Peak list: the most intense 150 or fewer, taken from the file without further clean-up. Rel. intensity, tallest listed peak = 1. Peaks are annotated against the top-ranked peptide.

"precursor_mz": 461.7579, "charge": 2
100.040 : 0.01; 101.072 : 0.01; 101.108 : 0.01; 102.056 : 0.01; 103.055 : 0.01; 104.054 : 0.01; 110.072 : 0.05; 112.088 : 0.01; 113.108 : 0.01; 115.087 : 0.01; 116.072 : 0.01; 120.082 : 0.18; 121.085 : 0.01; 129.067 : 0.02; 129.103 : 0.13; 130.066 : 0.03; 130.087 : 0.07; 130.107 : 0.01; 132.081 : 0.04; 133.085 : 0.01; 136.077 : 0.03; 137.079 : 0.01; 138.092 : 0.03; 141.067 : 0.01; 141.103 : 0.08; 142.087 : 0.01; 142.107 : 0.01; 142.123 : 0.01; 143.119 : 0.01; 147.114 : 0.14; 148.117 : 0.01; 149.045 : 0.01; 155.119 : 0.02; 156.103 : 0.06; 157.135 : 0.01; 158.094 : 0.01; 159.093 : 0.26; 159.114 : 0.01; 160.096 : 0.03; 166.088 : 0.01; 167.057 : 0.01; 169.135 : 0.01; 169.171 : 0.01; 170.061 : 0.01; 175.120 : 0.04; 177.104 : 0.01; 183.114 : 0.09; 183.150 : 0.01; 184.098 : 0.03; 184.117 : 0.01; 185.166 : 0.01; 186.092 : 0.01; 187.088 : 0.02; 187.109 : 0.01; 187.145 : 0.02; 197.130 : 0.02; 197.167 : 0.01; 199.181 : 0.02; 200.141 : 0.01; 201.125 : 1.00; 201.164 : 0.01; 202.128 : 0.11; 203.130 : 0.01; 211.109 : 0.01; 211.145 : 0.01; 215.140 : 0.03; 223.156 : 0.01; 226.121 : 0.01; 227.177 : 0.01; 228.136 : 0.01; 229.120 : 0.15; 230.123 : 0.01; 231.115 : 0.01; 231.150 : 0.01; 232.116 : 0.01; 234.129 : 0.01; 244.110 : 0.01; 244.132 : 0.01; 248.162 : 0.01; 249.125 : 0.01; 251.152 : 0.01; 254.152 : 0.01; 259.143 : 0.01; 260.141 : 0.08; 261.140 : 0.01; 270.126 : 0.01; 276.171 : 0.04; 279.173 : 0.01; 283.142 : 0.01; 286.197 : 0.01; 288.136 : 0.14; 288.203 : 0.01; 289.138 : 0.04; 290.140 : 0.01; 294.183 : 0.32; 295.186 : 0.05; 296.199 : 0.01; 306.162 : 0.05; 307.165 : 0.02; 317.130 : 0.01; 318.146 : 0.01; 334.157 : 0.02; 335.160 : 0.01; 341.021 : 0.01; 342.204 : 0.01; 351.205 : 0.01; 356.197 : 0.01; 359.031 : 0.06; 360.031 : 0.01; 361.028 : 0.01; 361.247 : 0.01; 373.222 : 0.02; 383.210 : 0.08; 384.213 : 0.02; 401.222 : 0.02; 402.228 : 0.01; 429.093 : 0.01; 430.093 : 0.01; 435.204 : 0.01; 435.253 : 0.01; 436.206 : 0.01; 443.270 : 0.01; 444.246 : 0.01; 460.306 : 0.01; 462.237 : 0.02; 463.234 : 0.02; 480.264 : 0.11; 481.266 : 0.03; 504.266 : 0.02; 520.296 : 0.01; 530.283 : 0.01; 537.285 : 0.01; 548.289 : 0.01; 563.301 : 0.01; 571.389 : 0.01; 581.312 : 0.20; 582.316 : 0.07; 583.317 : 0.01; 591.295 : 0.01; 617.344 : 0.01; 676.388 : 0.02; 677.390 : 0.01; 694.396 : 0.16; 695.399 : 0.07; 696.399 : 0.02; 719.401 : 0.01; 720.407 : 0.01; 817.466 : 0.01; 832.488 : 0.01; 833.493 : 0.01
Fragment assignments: y1 +K at 147.114, y2 +F at 294.183, y3 +W at 480.264, y4 +T at 581.312, y5 +I at 694.396, b2 +DL at 229.120, b3 +I at 342.204, y1-H2O at 129.103, y1-NH3 at 130.087, y2-H2O at 276.171, y4-H2O at 563.301, y5-H2O at 676.388, b2-H2O at 211.109, a2 at 201.125, internal-IT-CO at 187.145, internal-IT-H2O at 197.130, internal-LI-CO at 199.181, internal-IT at 215.140, internal-LI at 227.177, internal-TW-CO at 260.141, internal-TW-H2O at 270.126, internal-TW at 288.136, internal-WF-CO at 306.162, internal-WF at 334.157, internal-ITW-H2O at 383.210, internal-ITW at 401.222, internal-TWF at 435.204, internal-ITWF at 548.289, Imm-K at 101.108, Imm-F at 120.082, Imm-W at 159.093, Imm-F isotope at 121.085, y1-H2O isotope at 130.107, y1 isotope at 148.117, Imm-W isotope at 160.096, a2 isotope at 202.128, a2 2nd isotope at 203.130, b2 isotope at 230.123, internal-TW isotope at 289.138, internal-TW 2nd isotope at 290.140, y2 isotope at 295.186, internal-WF-CO isotope at 307.165, internal-WF isotope at 335.160, internal-ITW-H2O isotope at 384.213, internal-ITW isotope at 402.228, internal-TWF isotope at 436.206, y3 isotope at 481.266, y4 isotope at 582.316, y4 2nd isotope at 583.317, y5-H2O isotope at 677.390, y5 isotope at 695.399, y5 2nd isotope at 696.399
Ranking:
1. DLITWFK [very strong]
Calculated monoisotopic mass: 921.4960 Da; Mass error: +5.7 ppm; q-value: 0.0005; Protein's organism: Candida albicans

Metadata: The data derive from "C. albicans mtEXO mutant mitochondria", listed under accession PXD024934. The analysed material came from Candida albicans. Conditions of this sample: material: isolated mitochondria; extract: FASP trypsin digest. The proteins had been digested by trypsin. Instrument: LTQ Orbitrap Elite, HCD.